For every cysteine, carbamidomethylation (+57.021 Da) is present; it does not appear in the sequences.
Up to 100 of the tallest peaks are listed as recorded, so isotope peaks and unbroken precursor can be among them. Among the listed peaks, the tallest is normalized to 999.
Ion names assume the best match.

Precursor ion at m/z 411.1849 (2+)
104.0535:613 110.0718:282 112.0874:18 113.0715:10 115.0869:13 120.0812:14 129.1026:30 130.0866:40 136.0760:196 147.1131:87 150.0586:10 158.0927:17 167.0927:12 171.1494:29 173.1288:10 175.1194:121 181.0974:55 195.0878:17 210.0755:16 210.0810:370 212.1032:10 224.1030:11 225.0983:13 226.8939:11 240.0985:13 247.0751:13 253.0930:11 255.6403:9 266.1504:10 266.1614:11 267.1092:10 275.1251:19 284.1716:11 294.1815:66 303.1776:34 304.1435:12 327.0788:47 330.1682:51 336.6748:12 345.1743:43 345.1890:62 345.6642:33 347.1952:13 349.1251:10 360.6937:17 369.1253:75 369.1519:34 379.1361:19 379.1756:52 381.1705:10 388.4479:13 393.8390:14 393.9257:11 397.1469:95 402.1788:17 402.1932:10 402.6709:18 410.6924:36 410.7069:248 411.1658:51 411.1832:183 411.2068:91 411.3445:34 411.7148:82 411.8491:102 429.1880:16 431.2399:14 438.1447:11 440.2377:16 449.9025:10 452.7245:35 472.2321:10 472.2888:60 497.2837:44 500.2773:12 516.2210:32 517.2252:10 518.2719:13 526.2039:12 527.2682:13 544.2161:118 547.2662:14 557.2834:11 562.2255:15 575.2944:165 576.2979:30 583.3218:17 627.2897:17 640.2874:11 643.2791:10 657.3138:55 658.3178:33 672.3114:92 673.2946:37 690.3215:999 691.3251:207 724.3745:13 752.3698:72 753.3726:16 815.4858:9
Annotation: 104.0535 is Imm-M, 110.0718 is Imm-H, 120.0812 is Imm-F, 129.1026 is y(1)-H2O, 130.0866 is y(1)-NH3, 147.1131 is y(1), 225.0983 is int. SH, 247.0751 is b(2), 294.1815 is y(2), 345.6642 is y(6)²⁺, 397.1469 is int. N[Deamidated]GSH, 402.1788 is parent-H2O²⁺, 402.6709 is parent-NH3²⁺, 411.1832 is parent²⁺, 429.1880 is int. GSHF, 431.2399 is y(3), 518.2719 is y(4), 557.2834 is y(5)-H2O, 575.2944 is y(5), 576.2979 is y(5) isotope, 672.3114 is y(6)-H2O, 673.2946 is y(6)-NH3, 690.3215 is y(6), 691.3251 is y(6) isotope
Suggested sequence: MN[Deamidated]GSHFK
Chance of being right: 99%
Other contenders: none
Modifications: deamidation on N2
Matched intensity: 52%
Backbone bonds with an ion: 6 of 6
Source protein: Histone-lysine N-methyltransferase MECOM (MECOM, Q03112)
Order not shown by the fragments: none

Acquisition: The sample was sourced from Homo sapiens. Sample details: strain: U2OS; material: cells; extract: SUMO-modified peptides enriched; method: Q Exactive HF, fractionated; fraction: fraction 2. Digestion protease: trypsin. Fragmentation method: HCD.